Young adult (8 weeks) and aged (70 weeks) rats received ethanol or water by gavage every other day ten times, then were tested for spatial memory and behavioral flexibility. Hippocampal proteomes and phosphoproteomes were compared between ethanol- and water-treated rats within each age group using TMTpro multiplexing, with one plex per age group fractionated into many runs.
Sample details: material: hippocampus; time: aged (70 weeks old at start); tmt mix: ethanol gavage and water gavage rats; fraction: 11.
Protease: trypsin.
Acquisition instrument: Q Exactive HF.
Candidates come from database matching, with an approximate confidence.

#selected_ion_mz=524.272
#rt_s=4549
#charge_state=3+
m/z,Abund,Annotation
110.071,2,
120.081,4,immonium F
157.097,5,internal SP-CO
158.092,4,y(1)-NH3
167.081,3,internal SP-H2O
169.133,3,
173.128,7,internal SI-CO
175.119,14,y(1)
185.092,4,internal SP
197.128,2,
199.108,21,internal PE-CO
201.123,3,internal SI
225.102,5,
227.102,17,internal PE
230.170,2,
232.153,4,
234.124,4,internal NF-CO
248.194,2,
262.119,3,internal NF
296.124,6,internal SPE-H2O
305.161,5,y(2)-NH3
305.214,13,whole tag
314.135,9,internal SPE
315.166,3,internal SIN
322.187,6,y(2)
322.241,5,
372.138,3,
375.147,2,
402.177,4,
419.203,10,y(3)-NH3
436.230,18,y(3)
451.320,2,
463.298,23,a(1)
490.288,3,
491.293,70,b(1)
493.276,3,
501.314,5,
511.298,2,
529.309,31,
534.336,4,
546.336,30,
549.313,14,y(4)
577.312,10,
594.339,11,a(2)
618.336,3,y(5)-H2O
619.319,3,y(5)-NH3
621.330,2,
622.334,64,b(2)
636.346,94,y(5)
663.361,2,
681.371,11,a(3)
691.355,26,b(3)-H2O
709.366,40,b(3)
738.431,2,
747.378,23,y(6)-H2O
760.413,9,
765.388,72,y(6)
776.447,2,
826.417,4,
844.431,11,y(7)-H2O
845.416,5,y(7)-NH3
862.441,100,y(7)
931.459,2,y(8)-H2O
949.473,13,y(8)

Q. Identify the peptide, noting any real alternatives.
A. [TMTpro]-WMSPESINFR
Confidence: 0.99